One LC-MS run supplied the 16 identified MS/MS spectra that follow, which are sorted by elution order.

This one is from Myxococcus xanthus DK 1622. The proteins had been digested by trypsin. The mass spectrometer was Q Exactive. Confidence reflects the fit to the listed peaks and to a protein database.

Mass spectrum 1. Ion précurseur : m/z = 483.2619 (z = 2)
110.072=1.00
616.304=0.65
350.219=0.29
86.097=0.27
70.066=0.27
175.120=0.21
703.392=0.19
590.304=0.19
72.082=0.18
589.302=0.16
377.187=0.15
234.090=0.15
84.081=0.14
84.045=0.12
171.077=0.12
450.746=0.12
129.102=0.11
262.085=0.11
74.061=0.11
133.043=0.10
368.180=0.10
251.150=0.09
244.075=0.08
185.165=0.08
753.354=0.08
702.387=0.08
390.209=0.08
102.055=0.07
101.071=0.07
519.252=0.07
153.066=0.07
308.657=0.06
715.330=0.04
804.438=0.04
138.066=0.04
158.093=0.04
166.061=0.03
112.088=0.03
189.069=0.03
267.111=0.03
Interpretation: VLHPETGGR (99%)
Mods: none
Calculated mass: 964.5090 Da
Ion assignments: y1 +R 175.120, y4 +TGG 390.209, y5 +E 519.252, y6 +P 616.304, y6^2 308.657, y7 +H 753.354, y7^2 377.187, b3 +VLH 350.219, y1-NH3 158.093, y7-H2O^2 368.180, a2 185.165, int LH 251.150, P immonium 70.066, V immonium 72.082, T immonium 74.061, E-H2O immonium 84.045, L/I immonium 86.097, E immonium 102.055, H immonium 110.072, R-NH3 immonium 112.088

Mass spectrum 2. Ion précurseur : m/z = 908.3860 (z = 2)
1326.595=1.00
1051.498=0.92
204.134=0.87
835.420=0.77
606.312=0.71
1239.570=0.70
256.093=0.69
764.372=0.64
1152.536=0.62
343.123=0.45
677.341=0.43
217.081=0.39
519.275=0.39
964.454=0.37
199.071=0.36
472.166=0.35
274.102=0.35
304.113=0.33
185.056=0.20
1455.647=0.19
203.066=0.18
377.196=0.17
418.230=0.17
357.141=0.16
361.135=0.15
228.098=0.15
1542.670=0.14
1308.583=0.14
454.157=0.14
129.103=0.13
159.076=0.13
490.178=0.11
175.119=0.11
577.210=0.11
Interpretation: DSASESSTSEASASTDVGK (99%)
Mods: none
Calculated mass: 1814.7654 Da
Ion assignments: y2 +GK 204.134, y4 +DV 418.230, y5 +T 519.275, y6 +S 606.312, y7 +A 677.341, y8 +S 764.372, y9 +A 835.420, y10 +E 964.454, y11 +S 1051.498, y12 +T 1152.536, y13 +S 1239.570, y14 +S 1326.595, y15 +E 1455.647, y16 +S 1542.670, b2 +DS 203.066, b3 +A 274.102, b4 +S 361.135, b5 +E 490.178, b6 +S 577.210, y1-H2O 129.103, y14-H2O 1308.583, b2-H2O 185.056, b3-H2O 256.093, b4-H2O 343.123, b5-H2O 472.166, int SA 159.076, int SE-H2O 199.071, int SE 217.081, int SES 304.113

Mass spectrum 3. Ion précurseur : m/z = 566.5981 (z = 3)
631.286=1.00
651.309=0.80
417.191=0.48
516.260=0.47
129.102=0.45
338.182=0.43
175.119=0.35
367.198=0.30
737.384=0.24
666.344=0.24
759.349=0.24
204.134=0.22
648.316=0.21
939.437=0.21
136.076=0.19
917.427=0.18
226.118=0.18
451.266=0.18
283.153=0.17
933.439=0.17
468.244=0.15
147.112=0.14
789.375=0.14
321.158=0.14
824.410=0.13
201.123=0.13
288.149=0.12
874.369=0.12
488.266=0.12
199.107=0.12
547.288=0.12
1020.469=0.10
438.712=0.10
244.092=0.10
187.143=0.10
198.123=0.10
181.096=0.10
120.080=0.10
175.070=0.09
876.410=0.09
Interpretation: RMEVDQDSATPTYGK (99%)
Mods: none
Calculated mass: 1696.7726 Da
Ion assignments: y1 +K 147.112, y2 +G 204.134, y3 +Y 367.198, y4 +T 468.244, y5^2 +P 283.153, y6 +T 666.344, y7 +A 737.384, y8 +S 824.410, y9 +D 939.437, b2 +RM 288.149, b3 +E 417.191, b4 +V 516.260, b5 +D 631.286, b6 +Q 759.349, b7 +D 874.369, y1-H2O 129.102, y5-H2O 547.288, a4 488.266, int TP-H2O 181.096, int TP 199.107, int DQ 244.092, Y immonium 136.076

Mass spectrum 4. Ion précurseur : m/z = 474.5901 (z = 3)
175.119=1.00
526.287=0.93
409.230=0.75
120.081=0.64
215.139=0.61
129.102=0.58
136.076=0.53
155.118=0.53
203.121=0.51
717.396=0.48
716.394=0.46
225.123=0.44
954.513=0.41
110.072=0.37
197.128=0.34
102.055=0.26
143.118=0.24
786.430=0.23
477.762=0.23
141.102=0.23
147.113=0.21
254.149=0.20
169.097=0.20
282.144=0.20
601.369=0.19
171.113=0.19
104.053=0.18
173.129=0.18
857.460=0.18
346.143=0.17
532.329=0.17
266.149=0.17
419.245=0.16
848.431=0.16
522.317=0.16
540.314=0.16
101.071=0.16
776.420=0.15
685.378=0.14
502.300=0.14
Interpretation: ELGAPPATYIPHR (99%)
Mods: none
Calculated mass: 1420.7463 Da
Ion assignments: y1 +R 175.119, y3 +PH 409.230, y4 +I 522.317, y5 +Y 685.378, y6 +T 786.430, y7 +A 857.460, y8 +P 954.513, y8^2 477.762, y9^2 +P 526.287, b2-H2O 225.123, b3-H2O 282.144, a1 102.055, a2 215.139, int AP-CO 141.102, int LG-CO 143.118, int AP 169.097, int LG 171.113, int APP 266.149, H immonium 110.072, Y immonium 136.076
Looks chimeric with: VMDVLVDR (2+), giving b3 346.143, y4 502.300, y5 601.369, y6 716.394

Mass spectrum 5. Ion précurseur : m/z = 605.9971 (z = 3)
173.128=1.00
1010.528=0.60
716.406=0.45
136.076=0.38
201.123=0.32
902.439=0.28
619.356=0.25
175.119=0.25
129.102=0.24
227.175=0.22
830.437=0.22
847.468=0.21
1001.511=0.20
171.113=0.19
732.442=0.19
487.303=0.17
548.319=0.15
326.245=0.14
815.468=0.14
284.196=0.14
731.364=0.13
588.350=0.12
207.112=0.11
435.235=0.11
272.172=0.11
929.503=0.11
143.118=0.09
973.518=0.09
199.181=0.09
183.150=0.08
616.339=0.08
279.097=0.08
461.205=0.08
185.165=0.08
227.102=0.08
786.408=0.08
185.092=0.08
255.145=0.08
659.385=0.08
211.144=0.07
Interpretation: MRDDLTIGVVGATGVVGR (90%)
Mods: none
Calculated mass: 1814.9673 Da
Ion assignments: y1 +R 175.119, y5 487.303, y6 +T 588.350, y7 +A 659.385, y8 +G 716.406, y9 +V 815.468, b8 902.439, b9 +V 1001.511, a9 973.518
Looks chimeric with: TVYDLALYPR (2+), giving b2 201.123, y2 272.172, y3 435.235, y4 548.319, y5 619.356, y6 732.442, y7 847.468, y8 1010.528

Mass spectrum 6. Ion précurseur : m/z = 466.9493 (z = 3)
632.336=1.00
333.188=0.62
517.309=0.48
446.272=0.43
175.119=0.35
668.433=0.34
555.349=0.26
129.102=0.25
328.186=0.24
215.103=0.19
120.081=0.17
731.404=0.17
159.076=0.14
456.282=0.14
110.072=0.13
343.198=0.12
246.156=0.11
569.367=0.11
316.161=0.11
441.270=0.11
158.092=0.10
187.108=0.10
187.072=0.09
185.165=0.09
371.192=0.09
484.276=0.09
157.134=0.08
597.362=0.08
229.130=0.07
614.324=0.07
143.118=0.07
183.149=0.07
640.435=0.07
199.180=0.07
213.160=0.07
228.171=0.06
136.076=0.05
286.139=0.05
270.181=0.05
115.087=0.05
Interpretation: VKDVLLVDALSAR (98%)
Mods: none
Calculated mass: 1397.8242 Da
Ion assignments: y1 +R 175.119, y2 +A 246.156, y3 +S 333.188, y4 +L 446.272, y5 +A 517.309, y6 +D 632.336, y7 +V 731.404, b2 +VK 228.171, b3 +D 343.198, b5 +VL 555.349, b6 +L 668.433, y1-NH3 158.092, y2-NH3 229.130, y3-NH3 316.161, y6-H2O 614.324, a6 640.435, int SA 159.076, int VL-CO 185.165, int DA 187.072, int DV-CO 187.108, int VL 213.160, int DV 215.103, int VDA 286.139, int DVL 328.186, int DVLL 441.270, int KDVL 456.282

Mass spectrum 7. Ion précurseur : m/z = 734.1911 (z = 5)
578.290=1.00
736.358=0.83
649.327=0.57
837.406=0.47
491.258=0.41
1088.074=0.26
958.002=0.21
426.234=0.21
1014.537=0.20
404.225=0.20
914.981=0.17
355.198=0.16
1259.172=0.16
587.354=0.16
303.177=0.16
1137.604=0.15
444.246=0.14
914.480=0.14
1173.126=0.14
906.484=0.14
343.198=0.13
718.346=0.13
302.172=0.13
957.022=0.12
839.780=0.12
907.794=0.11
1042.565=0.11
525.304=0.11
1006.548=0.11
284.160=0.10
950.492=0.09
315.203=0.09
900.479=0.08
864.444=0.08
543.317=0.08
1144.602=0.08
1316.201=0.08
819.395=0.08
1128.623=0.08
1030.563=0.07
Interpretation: TVTAAVFLSPGRPSLKPAHGPEGIAFDLTSASSTGAR (90%)
Mods: none
Calculated mass: 3665.9166 Da
Ion assignments: y3 +GAR 303.177, y4 +T 404.225, y5 +S 491.258, y6 +S 578.290, y7 +A 649.327, y8 +S 736.358, y9 +T 837.406, y10 +L 950.492, b3 +TVT 302.172, b5 +AA 444.246, b6 +V 543.317, b27^3 906.484, y8-H2O 718.346, y9-H2O 819.395, b3-H2O 284.160, b4-H2O 355.198, b5-H2O 426.234, b6-H2O 525.304, int VTAA 343.198

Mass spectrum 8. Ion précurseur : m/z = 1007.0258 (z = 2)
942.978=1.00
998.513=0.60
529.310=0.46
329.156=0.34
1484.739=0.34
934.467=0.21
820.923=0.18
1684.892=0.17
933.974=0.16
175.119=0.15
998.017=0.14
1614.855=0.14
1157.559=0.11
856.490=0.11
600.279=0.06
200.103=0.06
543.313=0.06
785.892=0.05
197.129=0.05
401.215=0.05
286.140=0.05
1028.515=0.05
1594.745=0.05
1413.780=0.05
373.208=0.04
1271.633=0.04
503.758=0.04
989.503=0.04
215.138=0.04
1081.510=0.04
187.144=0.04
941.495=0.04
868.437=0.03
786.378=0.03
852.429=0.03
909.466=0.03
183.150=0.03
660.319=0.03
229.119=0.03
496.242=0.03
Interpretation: RGDAAEMALLELVDRPEK (90%)
Mods: none
Calculated mass: 2012.0361 Da
Ion assignments: y3 +PEK 373.208, y4 +R 529.310, y7 +LVD 856.490, y12 1413.780, y15 +AAE 1684.892, b3 +RGD 329.156, b6 +AAE 600.279, b10 1028.515, b11 +E 1157.559, b14 +LVD 1484.739, b15^2 +R 820.923, b17^2 +PE 933.974, precursor-H2O^2 998.017, precursor-NH3^2 998.513

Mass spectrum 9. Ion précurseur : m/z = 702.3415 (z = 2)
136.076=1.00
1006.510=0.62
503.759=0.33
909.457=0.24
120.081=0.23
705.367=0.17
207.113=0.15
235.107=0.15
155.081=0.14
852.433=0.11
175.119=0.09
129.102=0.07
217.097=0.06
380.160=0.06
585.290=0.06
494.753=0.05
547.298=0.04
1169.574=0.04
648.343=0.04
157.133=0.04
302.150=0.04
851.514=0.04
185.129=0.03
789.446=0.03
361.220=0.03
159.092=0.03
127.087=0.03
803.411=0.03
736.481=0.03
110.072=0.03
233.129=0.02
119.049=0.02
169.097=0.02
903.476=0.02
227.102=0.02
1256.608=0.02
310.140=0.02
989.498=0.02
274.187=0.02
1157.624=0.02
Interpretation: FSYPGFGTWSVR (99%)
Mods: none
Calculated mass: 1402.6670 Da
Ion assignments: y1 +R 175.119, y2 +V 274.187, y3 +S 361.220, y4 +W 547.298, y5 +T 648.343, y6 +G 705.367, y7 +F 852.433, y8 +G 909.457, y9 +P 1006.510, y9^2 503.759, y10 +Y 1169.574, y10^2 585.290, y11 +S 1256.608, b2 +FS 235.107, y9-H2O^2 494.753, b2-H2O 217.097, b3-H2O 380.160, a2 207.113, int PG-CO 127.087, int PG 155.081, int PGF 302.150, F immonium 120.081, Y immonium 136.076, W immonium 159.092

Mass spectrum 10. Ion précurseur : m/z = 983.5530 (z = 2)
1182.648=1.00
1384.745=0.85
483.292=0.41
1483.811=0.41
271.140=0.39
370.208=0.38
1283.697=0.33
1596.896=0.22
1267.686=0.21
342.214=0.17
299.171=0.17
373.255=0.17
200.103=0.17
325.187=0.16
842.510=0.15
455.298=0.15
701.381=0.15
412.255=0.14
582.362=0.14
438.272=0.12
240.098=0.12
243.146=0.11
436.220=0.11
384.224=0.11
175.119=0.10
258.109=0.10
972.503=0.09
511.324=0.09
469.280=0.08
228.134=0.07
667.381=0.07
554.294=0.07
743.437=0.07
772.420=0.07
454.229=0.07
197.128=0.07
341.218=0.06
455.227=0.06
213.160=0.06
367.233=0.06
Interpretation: AAGAVLVTTPQDVALADVVR (99%)
Mods: none
Calculated mass: 1965.0895 Da
Ion assignments: y1 +R 175.119, y3 +VV 373.255, y7 743.437, y8 +V 842.510, y11 +PQD 1182.648, y12 +T 1283.697, y13 +T 1384.745, y14 +V 1483.811, y15 +L 1596.896, b3 +AAG 200.103, b4 +A 271.140, b5 +V 370.208, b6 +L 483.292, b7 +V 582.362, a4 243.146, a5 342.214, a6 455.298, int VL 213.160, int GAV 228.134, int AGAV 299.171, int GAVL 341.218

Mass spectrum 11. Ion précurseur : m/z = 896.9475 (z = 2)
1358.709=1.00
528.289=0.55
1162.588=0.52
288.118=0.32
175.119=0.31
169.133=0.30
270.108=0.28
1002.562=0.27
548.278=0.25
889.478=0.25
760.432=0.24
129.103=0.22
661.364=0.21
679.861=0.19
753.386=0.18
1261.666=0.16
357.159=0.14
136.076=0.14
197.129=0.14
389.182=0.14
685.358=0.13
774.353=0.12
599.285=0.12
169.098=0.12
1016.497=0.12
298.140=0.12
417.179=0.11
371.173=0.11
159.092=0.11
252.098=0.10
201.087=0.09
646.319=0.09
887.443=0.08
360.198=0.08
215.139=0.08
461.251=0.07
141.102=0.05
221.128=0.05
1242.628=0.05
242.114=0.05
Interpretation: EGTFPVC[Carbamidomethyl]LEVLSTGGAR (99%)
Mods: carbamidomethylation on C7
Calculated mass: 1791.8825 Da
Ion assignments: y1 +R 175.119, y4 +GGA 360.198, y5 +T 461.251, y6 +S 548.278, y7 +L 661.364, y8 +V 760.432, y9 +E 889.478, y10 +L 1002.562, y11 +C[Carbamidomethyl] 1162.588, y12 +V 1261.666, y13 +P 1358.709, y13^2 679.861, y14^2 +F 753.386, b3 +EGT 288.118, b3-H2O 270.108, b4-H2O 417.179, int PV-CO 169.133, int PV 197.129, int PVC[Carbamidomethyl] 357.159, int PVC[Carbamidomethyl]LE 599.285

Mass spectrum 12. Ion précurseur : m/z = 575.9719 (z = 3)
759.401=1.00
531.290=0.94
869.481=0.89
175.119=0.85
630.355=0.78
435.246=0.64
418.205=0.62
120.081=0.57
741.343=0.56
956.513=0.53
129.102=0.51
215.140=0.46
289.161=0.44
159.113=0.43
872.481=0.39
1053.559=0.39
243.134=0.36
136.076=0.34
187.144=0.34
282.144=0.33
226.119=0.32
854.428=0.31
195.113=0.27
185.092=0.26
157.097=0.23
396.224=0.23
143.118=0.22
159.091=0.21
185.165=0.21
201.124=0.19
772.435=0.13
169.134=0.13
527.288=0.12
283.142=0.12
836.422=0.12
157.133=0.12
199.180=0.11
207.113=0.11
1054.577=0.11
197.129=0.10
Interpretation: LTEDPQGLLEVLENR (99%)
Mods: none
Calculated mass: 1724.8945 Da
Ion assignments: y1 +R 175.119, y2 +N 289.161, y3 +E 418.205, y4 +L 531.290, y5 +V 630.355, y6 +E 759.401, y7 +L 872.481, b2 +LT 215.140, b7 741.343, b8 +L 854.428, b2-H2O 197.129, b8-H2O 836.422, a2 187.144, int PQ 226.119, int LE 243.134, int PQG 283.142, int PQGL 396.224

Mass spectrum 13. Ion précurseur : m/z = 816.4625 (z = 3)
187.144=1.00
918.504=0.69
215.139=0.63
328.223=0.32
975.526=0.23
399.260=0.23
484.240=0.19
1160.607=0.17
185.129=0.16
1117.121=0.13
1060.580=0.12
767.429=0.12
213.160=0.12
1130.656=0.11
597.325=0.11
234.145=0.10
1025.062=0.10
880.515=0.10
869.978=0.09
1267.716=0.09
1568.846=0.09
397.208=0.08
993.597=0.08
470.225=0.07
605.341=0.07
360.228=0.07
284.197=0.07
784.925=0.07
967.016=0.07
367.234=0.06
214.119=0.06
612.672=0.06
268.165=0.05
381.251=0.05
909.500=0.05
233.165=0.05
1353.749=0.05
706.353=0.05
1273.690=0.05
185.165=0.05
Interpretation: TILAVNPGISDVHHLLGIISYSK (99%)
Mods: none
Calculated mass: 2446.3584 Da
Ion assignments: y2 +SK 234.145, y3 +Y 397.208, y4 +S 484.240, y5 +I 597.325, y7 +GI 767.429, y8 +L 880.515, y9 +L 993.597, y10 +H 1130.656, y11 +H 1267.716, y14 +SDV 1568.846, y14^2 784.925, y16^2 +GI 869.978, y17^2 +P 918.504, y18^2 +N 975.526, y19^2 +V 1025.062, y20^2 +A 1060.580, y21^2 +L 1117.121, b2 +TI 215.139, b3 +L 328.223, b4 +A 399.260, y17-H2O^2 909.500, y18-NH3^2 967.016, b4-H2O 381.251, a2 187.144, int LA 185.129, int VN 214.119, int PGI 268.165, int LAV 284.197, int PGISD 470.225

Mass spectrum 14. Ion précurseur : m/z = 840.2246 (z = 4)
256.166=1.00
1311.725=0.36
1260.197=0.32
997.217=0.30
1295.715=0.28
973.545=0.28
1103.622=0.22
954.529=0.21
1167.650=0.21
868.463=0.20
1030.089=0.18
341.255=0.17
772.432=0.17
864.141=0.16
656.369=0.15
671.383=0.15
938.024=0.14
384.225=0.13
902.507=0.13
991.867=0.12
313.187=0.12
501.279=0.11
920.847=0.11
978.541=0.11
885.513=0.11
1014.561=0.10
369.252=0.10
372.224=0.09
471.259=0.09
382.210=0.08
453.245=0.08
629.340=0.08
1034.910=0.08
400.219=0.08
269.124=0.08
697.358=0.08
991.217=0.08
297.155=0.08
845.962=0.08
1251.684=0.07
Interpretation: AALIGATGLAGQQFIAALKNHPSIELTGLAASPR (99%)
Mods: none
Calculated mass: 3356.8569 Da
Ion assignments: y5 501.279, y7 +GL 671.383, y8 +T 772.432, y9 +L 885.513, y10 +E 1014.561, y13 +PSI 1311.725, y13^2 656.369, y16^2 +KNH 845.962, y17^2 +L 902.507, y18^2 +A 938.024, y19^2 +A 973.545, y20^2 +I 1030.089, y21^2 +F 1103.622, y22^2 +Q 1167.650, y24^2 +GQ 1260.197, y25^2 +A 1295.715, y25^3 864.141, y27^3 +GL 920.847, y28^3 +T 954.529, y30^3 +GA 997.217, y31^3 +I 1034.910, b3 +AAL 256.166, b4 +I 369.252, y24-NH3^2 1251.684, a4 341.255, int GLAA 313.187

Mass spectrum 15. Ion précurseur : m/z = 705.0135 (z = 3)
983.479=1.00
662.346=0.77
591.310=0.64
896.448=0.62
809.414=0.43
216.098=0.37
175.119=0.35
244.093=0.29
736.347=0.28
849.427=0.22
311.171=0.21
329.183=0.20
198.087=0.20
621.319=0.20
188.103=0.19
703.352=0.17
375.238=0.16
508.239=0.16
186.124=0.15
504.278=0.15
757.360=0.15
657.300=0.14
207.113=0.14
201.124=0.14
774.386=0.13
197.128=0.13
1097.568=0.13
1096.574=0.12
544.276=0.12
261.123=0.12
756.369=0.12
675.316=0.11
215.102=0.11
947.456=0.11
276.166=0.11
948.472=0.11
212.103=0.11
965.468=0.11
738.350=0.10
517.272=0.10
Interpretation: NTINTMVDQLSSFASEVTR (99%)
Mods: none
Calculated mass: 2112.0157 Da
Ion assignments: y1 +R 175.119, y2 +T 276.166, y3 +V 375.238, y4 +E 504.278, y5 +S 591.310, y6 +A 662.346, y7 +F 809.414, y8 +S 896.448, y9 +S 983.479, y10 +L 1096.574, b2 +NT 216.098, b3 +I 329.183, b5 +NT 544.276, b6 +M 675.316, b7 +V 774.386, y9-H2O 965.468, b2-H2O 198.087, b3-H2O 311.171, b6-H2O 657.300, b7-H2O 756.369, b7-NH3 757.360, a2 188.103, int LS 201.124, int VD 215.102, int DQ 244.093, y10 isotope 1097.568

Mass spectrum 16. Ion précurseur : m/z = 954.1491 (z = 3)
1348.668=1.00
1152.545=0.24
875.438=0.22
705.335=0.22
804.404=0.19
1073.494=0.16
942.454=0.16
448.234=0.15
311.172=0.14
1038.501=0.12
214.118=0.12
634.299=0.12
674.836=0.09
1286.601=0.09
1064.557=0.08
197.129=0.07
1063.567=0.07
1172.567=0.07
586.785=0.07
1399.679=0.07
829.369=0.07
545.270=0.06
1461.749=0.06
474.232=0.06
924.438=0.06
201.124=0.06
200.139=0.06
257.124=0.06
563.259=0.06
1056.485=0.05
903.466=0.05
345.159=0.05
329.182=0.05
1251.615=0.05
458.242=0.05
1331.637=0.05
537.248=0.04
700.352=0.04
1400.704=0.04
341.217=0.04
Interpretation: SLQQQEDLMVNLLPVNYAVAADMAAR (99%)
Mods: none
Calculated mass: 2859.4259 Da
Ion assignments: y4 448.234, y5 +D 563.259, y6 +A 634.299, y7 +A 705.335, y8 +V 804.404, y9 +A 875.438, y10 +Y 1038.501, y11 +N 1152.545, y12 +V 1251.615, y13 +P 1348.668, y13^2 674.836, y14 +L 1461.749, b2 +SL 201.124, b3 +Q 329.182, b7 829.369, b8 +L 942.454, b9 +M 1073.494, b10 +V 1172.567, b11 +N 1286.601, b12 +L 1399.679, y13-NH3 1331.637, b3-H2O 311.172, b8-H2O 924.438, int PV 197.129, int VN 214.118, int QQ 257.124, int NLL 341.217, int MVN 345.159, int LMVN 458.242, int PVNY 474.232, int PVNYA 545.270